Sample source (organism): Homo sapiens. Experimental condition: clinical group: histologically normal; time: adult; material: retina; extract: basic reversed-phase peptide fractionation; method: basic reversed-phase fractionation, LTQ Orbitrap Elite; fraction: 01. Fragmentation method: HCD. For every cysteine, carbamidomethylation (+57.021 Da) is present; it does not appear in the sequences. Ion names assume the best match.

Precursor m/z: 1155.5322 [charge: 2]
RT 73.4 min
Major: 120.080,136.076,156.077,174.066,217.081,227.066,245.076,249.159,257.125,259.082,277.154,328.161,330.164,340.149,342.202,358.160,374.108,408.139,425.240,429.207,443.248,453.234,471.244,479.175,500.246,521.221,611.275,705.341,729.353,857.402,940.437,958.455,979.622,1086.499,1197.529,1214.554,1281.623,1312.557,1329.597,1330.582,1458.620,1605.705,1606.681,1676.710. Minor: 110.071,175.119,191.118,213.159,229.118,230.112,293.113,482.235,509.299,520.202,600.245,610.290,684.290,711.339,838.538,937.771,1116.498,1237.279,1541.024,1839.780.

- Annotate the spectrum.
  156.077  y1
257.125  y2
328.161  y3
429.207  y4
500.246  y5
729.353  y7
857.402  y8
958.455  y9
1086.499  y10
1214.554  y11
1329.597  y12
1458.620  y13
1605.705  y14
1839.780  y16
245.076  b2
358.160  b3
471.244  b4
705.341  b6
482.235  y5-18
610.290  y6-18
611.275  y6-17
711.339  y7-18
940.437  y9-18
1197.529  y11-17
1312.557  y12-17
227.066  b2-18
340.149  b3-18
453.234  b4-18
217.081  a2
330.164  a3
443.248  a4
229.118  int DL
230.112  int QT
249.159  int LY-28
277.154  int LY
342.202  int DLL
520.202  int FEDQ
110.071  imm H
120.080  imm F
136.076  imm Y

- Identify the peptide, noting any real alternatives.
  EDLLYAFEDQQTQTQATATH
Estimated probability: 99%
Could also be: none

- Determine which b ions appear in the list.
  b2, b3, b4 and b6.